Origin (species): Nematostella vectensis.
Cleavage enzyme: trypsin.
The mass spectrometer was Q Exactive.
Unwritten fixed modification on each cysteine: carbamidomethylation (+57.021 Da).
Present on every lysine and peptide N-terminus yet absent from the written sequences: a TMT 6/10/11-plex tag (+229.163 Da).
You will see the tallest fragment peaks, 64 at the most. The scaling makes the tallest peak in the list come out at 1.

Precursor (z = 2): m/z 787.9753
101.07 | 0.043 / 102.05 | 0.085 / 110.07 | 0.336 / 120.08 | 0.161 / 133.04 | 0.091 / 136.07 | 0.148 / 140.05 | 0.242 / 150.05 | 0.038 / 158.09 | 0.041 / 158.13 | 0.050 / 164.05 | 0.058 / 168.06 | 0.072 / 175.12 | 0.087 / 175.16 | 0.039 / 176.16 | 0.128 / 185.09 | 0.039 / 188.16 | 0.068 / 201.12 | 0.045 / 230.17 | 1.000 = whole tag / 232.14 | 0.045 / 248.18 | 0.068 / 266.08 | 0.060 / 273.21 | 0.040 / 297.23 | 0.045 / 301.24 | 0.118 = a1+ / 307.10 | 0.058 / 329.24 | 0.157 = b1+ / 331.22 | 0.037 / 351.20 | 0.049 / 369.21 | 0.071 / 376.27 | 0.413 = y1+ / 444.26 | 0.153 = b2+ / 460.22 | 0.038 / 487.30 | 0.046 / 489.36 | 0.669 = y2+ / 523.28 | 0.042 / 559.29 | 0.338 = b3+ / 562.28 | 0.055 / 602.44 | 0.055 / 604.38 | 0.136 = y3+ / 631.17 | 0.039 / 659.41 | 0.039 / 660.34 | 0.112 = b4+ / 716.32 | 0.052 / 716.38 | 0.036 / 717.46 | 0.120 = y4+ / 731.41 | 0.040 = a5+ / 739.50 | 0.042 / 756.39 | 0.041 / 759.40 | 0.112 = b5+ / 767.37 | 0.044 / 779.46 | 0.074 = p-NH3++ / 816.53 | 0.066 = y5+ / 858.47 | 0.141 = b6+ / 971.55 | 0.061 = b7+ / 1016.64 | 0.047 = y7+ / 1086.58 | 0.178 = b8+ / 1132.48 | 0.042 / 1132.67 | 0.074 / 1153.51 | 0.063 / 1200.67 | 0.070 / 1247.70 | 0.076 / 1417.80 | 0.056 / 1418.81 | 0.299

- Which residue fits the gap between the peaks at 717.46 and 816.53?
  It works out to 99.07, which fits valine (V) (residue mass 99.07).

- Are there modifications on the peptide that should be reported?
  Modified: yes (deamidation on N2).

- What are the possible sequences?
  VN[Deamidated]DTVVIDIK
Conf.: 99%

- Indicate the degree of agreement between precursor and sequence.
  The calculated m/z comes out at 787.9739, for an error of +1.8 ppm.